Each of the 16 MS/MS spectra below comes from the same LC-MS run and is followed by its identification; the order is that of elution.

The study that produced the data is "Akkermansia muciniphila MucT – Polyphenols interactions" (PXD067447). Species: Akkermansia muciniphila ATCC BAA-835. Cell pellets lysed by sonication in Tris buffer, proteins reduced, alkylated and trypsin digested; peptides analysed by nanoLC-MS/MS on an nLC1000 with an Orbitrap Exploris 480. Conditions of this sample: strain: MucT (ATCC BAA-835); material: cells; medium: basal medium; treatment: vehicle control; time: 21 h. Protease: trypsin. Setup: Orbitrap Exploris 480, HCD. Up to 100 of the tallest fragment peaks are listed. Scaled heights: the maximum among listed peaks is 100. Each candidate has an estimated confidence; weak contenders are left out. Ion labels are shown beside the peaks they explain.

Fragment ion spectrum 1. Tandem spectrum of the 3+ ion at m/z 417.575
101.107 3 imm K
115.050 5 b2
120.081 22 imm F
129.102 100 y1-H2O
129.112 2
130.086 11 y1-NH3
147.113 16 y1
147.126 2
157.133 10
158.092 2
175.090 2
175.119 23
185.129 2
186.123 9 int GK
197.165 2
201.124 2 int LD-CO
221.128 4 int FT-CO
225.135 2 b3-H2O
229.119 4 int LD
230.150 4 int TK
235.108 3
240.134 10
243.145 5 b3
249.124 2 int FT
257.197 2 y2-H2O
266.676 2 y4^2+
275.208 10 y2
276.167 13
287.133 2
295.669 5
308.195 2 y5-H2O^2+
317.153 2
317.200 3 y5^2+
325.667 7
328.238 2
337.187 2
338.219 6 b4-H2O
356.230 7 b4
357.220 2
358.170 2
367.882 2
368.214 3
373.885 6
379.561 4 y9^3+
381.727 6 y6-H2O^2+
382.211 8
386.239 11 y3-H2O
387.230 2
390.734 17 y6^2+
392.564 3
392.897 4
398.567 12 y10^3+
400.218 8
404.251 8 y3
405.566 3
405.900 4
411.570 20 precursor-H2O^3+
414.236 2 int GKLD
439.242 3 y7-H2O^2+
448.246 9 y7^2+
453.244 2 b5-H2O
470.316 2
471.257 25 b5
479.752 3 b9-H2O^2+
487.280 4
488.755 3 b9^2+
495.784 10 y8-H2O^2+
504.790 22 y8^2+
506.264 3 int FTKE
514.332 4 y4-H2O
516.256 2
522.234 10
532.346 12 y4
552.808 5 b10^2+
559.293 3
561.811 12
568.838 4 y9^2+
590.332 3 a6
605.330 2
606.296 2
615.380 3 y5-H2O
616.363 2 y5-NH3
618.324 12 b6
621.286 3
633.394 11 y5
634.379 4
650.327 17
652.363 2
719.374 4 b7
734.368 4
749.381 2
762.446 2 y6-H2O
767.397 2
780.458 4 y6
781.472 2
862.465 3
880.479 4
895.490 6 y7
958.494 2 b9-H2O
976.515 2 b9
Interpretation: GGKLDFTKEKK
Conf.: 0.99
Modifications: none; Share of listed intensity explained: 68%

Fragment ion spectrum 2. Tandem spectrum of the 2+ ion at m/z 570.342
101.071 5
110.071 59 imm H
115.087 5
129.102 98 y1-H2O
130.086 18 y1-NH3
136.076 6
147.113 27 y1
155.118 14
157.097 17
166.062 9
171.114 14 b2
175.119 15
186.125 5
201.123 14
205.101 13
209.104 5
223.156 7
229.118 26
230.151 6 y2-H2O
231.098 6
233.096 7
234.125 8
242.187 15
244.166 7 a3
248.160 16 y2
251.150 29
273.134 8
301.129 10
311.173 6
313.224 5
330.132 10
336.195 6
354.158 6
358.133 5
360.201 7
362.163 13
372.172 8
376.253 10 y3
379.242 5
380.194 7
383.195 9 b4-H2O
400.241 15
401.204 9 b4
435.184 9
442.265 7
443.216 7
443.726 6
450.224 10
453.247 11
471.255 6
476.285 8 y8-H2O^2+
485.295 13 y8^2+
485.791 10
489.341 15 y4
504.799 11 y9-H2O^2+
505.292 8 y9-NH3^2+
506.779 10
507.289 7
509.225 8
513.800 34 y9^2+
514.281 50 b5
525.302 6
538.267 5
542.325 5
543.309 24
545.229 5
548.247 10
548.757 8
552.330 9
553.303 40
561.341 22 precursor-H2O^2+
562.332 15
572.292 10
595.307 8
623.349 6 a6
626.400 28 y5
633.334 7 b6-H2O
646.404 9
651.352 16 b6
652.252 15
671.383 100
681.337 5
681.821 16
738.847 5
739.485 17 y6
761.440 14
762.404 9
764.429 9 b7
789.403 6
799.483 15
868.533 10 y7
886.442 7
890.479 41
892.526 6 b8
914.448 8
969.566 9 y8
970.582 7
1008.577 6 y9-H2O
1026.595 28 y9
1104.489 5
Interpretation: IGTEIHLKTK
Conf.: 0.99
Modifications: none; Share of listed intensity explained: 42%
Probably mixed in: LHEDLVMRK (2+, m/z 570.81): b2 251.150, b3 380.194, y5 646.404, y6 761.440, y7 890.479

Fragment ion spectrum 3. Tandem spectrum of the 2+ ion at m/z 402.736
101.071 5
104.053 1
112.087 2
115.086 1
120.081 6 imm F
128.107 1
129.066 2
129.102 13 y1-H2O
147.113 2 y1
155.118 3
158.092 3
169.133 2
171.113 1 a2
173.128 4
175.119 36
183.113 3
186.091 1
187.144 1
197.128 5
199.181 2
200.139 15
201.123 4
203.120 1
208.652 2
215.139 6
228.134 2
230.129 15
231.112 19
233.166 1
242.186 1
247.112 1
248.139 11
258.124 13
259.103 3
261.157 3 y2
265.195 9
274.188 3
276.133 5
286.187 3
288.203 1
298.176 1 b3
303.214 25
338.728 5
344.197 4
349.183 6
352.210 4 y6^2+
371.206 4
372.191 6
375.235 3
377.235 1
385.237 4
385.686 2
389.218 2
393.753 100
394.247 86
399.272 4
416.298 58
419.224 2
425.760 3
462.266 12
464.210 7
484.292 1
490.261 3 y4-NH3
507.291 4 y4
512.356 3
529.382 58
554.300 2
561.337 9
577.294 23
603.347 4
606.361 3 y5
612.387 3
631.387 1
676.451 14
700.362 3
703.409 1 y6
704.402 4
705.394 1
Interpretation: TPVFVNK
Conf.: 0.90
Modifications: none; Share of listed intensity explained: 6%

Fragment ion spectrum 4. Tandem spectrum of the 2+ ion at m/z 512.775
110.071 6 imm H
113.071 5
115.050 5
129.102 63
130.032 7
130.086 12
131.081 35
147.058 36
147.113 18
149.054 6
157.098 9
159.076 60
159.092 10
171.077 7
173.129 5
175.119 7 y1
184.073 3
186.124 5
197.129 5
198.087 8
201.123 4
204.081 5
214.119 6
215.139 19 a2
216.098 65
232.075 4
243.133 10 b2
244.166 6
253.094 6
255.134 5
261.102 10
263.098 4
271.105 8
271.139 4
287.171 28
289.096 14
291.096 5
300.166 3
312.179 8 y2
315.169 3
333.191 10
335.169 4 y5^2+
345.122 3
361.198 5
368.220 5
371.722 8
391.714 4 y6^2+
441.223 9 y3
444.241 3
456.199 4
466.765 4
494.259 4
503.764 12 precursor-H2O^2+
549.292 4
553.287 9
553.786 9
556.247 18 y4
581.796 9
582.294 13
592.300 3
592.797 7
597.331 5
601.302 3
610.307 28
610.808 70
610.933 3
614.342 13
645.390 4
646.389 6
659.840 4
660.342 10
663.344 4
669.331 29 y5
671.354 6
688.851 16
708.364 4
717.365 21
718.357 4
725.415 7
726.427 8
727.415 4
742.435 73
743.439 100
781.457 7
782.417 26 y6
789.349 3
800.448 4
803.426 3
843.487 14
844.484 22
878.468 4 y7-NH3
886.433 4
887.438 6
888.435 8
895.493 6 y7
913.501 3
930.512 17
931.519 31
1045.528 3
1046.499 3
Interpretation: EIILDEHR
Conf.: 0.90
Modifications: none; Share of listed intensity explained: 13%

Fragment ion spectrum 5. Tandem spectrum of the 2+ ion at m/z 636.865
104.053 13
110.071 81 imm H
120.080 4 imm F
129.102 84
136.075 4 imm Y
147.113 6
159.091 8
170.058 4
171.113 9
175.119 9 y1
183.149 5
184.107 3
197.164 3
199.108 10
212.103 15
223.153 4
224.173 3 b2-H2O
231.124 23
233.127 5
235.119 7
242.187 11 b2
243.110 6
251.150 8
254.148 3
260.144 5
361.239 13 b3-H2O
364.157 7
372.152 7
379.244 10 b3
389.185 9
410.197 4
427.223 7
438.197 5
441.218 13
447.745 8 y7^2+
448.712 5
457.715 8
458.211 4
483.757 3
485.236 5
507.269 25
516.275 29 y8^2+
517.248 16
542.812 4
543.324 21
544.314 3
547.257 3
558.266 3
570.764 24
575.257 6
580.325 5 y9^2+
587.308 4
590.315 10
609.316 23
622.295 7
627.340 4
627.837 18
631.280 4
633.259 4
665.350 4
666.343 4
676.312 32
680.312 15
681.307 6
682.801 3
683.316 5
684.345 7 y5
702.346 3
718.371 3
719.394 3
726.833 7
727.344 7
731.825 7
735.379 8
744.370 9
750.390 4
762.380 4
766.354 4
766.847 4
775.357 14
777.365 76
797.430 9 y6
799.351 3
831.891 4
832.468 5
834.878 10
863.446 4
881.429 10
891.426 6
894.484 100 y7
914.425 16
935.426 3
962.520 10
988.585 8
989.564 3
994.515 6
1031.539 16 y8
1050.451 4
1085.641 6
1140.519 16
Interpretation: LKHPLQAYFR
Conf.: 0.99
Modifications: none; Share of listed intensity explained: 27%
Probably mixed in: MKNQEIHLPTPNPEHPYGGGNGR (4+, m/z 636.56): b2 260.144, y6 517.248, y7 680.312, b6 744.370, y8 777.365, b7 881.429, y9 914.425, b8 994.515, y11 1140.519

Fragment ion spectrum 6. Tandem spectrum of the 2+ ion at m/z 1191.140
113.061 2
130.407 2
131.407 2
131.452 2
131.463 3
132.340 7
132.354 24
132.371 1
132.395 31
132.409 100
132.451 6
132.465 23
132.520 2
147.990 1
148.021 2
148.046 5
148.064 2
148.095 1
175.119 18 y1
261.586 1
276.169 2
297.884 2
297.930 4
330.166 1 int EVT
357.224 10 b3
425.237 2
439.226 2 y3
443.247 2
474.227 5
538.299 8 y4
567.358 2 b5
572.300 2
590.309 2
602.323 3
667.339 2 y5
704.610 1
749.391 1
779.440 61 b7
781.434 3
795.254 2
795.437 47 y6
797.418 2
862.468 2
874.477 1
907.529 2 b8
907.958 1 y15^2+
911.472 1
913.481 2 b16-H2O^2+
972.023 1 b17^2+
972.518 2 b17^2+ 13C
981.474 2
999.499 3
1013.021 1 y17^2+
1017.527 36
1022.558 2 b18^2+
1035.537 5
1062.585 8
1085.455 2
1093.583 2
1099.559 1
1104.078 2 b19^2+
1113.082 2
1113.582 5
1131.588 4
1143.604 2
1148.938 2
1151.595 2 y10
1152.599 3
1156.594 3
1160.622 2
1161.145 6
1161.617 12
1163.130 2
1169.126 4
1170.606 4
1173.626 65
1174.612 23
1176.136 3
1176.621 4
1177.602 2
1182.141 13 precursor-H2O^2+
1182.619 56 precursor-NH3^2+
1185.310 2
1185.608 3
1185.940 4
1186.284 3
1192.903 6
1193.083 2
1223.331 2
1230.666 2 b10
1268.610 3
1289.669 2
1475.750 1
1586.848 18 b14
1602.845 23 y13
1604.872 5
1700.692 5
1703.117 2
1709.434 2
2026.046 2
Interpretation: SLRPLPDKWHGLADKEVTYR
Conf.: 0.99
Modifications: none; Share of listed intensity explained: 36%

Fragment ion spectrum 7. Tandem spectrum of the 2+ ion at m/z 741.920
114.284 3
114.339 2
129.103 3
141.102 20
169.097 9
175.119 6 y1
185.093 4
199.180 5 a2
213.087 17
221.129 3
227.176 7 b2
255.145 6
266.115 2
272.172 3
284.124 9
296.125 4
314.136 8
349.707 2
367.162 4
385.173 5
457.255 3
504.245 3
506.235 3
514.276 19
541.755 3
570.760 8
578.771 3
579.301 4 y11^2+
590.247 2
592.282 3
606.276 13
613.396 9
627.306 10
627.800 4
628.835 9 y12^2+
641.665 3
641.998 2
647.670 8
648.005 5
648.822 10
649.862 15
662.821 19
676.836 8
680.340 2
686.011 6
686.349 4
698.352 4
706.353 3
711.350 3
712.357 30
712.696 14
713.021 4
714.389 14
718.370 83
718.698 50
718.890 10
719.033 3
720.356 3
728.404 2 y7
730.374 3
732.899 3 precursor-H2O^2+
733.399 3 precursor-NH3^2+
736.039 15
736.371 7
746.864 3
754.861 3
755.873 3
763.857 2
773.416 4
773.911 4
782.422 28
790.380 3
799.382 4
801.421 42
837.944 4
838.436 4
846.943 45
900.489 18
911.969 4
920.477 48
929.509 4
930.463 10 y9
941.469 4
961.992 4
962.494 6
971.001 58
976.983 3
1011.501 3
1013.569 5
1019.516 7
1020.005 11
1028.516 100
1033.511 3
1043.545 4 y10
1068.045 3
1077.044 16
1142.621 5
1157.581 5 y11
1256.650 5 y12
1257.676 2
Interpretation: LIVNLSDDPKGGVR
Conf.: 0.90
Modifications: none; Share of listed intensity explained: 6%
Probably mixed in: APDTFEQHRELVSSIGNAPR (3+, m/z 742.04): b2 169.097, y2 272.172, b3 284.124, b4 385.173, y4 457.255, y5 514.276, y7 714.389, y8 801.421, y9 900.489, y10 1013.569, y11 1142.621

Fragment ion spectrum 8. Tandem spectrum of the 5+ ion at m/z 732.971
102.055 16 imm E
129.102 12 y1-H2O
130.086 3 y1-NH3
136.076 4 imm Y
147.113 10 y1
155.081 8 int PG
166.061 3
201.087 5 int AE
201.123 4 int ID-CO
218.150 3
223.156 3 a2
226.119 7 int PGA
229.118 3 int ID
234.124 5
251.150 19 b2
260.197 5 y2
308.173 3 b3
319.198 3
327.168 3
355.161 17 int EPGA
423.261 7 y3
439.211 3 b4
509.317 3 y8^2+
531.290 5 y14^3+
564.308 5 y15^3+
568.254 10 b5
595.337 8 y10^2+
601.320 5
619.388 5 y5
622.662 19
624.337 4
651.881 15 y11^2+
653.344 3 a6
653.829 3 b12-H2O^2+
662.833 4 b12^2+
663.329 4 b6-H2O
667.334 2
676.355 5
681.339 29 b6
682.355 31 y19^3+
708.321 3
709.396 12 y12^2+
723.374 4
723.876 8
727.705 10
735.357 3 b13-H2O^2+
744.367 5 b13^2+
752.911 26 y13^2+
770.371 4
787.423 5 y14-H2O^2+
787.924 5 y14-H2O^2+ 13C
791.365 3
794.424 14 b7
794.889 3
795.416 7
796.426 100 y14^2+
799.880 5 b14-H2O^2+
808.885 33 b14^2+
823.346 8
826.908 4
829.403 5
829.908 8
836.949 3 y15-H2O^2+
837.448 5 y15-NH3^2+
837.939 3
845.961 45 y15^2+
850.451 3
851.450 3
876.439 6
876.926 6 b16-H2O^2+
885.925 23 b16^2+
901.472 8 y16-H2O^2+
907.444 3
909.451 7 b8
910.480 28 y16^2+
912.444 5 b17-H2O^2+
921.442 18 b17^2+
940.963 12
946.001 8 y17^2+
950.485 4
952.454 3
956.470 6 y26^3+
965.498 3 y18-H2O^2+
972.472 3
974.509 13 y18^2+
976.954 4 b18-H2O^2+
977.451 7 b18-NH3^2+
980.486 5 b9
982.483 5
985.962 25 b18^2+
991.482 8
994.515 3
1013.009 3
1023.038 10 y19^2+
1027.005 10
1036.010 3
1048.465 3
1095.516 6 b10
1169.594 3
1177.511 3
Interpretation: LHGMELIDADKTYEPGAEVSSDLGDRKNPVYLK
Conf.: 0.99
Modifications: none; Share of listed intensity explained: 78%

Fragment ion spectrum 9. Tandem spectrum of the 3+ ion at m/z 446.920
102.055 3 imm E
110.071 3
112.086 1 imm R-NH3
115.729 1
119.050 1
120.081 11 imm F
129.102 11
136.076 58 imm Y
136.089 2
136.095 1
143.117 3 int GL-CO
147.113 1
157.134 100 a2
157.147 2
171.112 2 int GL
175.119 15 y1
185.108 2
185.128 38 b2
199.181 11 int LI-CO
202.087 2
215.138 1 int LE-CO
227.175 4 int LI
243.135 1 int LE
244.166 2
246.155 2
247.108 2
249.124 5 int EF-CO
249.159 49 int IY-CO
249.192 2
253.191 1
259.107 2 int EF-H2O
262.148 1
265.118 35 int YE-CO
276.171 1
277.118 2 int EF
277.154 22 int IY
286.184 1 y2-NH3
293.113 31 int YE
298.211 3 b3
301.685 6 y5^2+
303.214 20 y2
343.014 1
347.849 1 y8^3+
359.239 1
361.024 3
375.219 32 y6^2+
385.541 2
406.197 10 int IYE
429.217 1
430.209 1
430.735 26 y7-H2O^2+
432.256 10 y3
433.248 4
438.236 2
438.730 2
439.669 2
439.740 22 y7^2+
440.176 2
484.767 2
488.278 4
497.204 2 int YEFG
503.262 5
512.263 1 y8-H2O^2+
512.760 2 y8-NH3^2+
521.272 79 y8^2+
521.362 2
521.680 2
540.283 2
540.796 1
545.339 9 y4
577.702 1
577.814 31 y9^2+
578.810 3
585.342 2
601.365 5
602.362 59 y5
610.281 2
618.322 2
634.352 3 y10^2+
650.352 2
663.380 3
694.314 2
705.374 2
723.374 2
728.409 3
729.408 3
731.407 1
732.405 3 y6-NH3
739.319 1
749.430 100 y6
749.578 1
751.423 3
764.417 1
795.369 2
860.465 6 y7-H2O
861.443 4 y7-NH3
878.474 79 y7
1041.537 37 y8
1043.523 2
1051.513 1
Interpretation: ALIYEFGLEKR
Conf.: 0.99
Modifications: none; Share of listed intensity explained: 89%

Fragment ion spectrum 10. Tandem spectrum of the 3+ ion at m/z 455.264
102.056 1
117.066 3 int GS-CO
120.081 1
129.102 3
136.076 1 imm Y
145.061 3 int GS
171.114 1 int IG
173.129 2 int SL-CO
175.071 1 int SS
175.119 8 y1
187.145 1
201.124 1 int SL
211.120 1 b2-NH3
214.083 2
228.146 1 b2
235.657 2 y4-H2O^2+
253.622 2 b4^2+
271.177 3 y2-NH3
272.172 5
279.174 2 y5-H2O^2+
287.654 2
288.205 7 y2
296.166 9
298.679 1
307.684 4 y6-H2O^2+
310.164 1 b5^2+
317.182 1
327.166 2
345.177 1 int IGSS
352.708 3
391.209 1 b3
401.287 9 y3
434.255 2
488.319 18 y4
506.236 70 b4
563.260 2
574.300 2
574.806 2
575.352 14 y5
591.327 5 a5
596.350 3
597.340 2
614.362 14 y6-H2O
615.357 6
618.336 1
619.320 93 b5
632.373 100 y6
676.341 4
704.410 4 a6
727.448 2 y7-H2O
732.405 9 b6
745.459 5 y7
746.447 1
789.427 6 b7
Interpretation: ARYDLIGSSLLR
Conf.: 0.99
Modifications: none; Share of listed intensity explained: 88%

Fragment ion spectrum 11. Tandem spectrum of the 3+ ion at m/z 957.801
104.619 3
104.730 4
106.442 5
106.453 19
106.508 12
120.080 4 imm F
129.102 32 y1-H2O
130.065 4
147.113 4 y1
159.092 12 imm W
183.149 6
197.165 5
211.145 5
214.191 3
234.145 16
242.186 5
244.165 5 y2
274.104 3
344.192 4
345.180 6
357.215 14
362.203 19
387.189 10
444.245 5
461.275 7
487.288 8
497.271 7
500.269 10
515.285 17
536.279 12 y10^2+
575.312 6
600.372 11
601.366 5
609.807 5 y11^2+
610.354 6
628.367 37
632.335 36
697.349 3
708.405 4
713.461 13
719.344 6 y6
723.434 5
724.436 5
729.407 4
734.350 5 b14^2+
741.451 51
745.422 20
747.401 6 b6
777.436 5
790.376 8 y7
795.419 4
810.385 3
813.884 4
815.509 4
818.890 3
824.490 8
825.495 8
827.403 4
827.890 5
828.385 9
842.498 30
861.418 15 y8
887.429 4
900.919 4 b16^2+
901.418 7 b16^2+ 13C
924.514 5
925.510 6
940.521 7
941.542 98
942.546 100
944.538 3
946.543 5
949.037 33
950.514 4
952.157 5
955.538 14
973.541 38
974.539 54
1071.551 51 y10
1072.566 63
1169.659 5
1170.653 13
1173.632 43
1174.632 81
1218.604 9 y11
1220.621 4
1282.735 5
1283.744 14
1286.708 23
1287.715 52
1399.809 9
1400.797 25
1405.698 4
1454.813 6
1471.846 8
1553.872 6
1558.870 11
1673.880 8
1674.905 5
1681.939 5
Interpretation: MKKMEVSTSTDGATWFPLAATENMPK
Conf.: 0.90
Modifications: none; Share of listed intensity explained: 13%
Probably mixed in: KIDSALLTMPVIGNVQSK (2+, m/z 957.54): y2 234.145, b2 242.186, b3 357.215, y3 362.203, b4 444.245, y4 461.275, b5 515.285, y5 575.312, b6 628.367, y6 632.335, b7 741.451, y7 745.422, b8 842.498, y9 941.542, b9 973.541, b11 1169.659, y11 1173.632, y12 1286.708

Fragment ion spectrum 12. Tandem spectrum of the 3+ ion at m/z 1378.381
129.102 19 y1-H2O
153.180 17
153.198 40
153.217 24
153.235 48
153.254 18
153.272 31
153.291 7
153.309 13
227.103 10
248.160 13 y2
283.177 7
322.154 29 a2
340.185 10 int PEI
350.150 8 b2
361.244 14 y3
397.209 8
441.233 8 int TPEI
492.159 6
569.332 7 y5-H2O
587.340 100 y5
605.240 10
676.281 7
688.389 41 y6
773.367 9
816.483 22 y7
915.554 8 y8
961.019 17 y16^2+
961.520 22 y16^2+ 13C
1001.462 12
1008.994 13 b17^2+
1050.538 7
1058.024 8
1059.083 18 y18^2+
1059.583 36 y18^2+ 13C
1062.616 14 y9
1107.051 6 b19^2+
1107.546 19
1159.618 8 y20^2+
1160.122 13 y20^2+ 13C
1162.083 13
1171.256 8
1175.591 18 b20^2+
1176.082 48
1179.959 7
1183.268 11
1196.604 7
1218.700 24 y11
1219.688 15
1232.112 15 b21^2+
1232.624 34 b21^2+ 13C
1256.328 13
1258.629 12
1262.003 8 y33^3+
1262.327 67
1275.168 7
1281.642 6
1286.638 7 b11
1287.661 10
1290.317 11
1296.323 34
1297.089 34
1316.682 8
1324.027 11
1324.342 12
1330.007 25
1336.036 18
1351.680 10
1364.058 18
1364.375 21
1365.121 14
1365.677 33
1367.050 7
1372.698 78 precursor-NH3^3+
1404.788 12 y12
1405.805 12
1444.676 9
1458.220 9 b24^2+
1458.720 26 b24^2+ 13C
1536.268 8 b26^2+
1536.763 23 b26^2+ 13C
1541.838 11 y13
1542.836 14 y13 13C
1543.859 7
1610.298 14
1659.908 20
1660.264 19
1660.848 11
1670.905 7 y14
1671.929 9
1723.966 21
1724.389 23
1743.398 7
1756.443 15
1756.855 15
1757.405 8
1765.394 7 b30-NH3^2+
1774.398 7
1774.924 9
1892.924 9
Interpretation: WYPGGGIYRHVWLTESNPVHIEHWGVFVKTPEITK
Conf.: 0.99
Modifications: none; Share of listed intensity explained: 42%

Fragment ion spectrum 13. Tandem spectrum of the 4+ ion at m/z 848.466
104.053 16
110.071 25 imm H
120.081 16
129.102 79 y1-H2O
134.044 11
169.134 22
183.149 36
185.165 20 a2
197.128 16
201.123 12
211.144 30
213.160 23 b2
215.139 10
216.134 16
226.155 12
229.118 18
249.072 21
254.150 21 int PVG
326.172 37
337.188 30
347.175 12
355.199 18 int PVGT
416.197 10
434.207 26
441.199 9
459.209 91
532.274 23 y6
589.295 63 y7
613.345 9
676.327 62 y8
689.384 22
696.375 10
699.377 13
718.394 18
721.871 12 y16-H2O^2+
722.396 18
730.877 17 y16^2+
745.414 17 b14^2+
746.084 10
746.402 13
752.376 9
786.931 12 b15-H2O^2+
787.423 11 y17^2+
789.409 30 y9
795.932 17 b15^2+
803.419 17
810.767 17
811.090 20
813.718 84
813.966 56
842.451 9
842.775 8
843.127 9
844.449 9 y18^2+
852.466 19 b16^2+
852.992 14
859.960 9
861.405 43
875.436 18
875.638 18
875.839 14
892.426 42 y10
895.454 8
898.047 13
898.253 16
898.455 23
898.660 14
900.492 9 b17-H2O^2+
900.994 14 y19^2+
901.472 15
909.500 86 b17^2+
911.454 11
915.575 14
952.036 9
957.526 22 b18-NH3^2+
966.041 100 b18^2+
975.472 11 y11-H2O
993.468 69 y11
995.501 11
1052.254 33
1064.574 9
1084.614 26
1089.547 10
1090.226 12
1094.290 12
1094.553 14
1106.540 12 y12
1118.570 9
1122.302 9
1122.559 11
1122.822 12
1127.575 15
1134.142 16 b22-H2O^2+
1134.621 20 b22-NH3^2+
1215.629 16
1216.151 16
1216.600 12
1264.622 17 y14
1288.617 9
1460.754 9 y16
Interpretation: LVLTGADKHNLNNVTLNIPVGTLTCISGPSGSGK
Conf.: 0.90
Modifications: none; Share of listed intensity explained: 42%

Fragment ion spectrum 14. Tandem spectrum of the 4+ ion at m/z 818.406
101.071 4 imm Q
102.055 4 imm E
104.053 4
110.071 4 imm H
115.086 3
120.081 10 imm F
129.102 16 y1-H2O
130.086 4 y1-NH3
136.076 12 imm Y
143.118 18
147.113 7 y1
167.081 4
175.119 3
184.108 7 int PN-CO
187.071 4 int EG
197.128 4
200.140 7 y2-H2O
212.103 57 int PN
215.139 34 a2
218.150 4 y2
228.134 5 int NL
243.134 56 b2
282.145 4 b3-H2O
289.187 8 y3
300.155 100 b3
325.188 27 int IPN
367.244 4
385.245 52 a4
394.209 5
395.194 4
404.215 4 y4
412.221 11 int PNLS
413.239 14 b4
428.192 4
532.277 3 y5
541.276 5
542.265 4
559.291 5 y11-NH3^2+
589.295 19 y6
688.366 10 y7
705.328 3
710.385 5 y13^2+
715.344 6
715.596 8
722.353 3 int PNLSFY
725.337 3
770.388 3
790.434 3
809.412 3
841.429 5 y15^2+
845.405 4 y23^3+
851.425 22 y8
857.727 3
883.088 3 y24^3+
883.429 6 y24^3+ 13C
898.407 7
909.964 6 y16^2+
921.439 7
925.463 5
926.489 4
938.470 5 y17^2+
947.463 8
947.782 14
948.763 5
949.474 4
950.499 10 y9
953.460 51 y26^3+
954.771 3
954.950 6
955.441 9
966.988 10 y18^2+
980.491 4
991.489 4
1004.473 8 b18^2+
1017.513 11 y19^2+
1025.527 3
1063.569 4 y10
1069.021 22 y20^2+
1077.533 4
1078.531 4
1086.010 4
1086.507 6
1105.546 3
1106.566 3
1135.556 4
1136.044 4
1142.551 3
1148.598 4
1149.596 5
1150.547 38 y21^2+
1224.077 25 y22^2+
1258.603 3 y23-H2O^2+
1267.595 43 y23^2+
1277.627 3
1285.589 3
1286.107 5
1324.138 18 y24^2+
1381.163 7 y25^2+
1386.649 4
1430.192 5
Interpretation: LEGIPNLSFYCTGGHFDREALVYVGQDAAK
Conf.: 0.99
Modifications: none; Share of listed intensity explained: 77%

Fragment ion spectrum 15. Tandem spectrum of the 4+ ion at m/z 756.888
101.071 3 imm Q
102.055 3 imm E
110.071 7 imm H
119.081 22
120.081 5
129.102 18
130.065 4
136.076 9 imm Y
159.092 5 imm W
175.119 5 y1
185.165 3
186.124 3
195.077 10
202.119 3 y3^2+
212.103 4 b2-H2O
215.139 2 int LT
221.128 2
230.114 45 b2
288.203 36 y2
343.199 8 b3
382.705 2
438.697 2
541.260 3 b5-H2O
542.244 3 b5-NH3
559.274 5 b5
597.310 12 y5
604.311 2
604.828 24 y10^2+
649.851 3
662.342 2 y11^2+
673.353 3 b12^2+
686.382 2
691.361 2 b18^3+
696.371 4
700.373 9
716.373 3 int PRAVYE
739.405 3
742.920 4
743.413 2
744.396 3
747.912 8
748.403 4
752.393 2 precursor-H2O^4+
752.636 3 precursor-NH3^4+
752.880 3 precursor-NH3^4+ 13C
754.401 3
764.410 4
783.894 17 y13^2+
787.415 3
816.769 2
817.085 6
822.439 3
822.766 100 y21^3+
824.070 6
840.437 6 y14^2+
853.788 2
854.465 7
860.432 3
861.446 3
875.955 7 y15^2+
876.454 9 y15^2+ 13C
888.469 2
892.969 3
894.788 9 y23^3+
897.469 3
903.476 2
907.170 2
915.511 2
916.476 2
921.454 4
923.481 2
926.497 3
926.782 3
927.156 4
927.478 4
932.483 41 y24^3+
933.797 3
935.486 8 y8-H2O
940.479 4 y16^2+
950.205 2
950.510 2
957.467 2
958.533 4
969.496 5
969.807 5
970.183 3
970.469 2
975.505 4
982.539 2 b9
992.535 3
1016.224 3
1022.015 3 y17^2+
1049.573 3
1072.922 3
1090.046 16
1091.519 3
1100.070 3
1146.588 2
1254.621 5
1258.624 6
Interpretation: TQLTDPRAVYEALGWDVRQIDGHDIR
Conf.: 0.99
Modifications: none; Share of listed intensity explained: 59%

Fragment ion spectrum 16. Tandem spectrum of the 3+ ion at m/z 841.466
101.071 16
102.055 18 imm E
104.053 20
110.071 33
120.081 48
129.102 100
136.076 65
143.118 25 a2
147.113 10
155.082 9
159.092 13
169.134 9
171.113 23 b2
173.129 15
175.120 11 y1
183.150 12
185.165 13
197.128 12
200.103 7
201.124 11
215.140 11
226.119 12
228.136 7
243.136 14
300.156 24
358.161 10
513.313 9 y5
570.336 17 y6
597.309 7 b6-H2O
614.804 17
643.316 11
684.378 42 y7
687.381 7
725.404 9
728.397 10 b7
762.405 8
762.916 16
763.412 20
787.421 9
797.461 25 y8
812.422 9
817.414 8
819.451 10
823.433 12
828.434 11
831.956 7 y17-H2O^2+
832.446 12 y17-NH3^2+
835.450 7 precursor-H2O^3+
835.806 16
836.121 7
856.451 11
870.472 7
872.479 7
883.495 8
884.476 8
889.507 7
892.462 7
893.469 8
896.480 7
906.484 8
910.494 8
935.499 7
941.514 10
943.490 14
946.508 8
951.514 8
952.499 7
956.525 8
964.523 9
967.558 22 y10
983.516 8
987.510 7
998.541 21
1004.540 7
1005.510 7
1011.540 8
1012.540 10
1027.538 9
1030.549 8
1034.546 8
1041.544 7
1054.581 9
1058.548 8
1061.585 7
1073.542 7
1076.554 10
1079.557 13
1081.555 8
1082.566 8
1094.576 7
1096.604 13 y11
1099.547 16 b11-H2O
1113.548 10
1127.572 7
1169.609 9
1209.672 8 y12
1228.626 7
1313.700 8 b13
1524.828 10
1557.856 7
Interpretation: LGCLLDINSSTPVIEGLINGGPLAR
Conf.: 0.90
Modifications: none; Share of listed intensity explained: 21%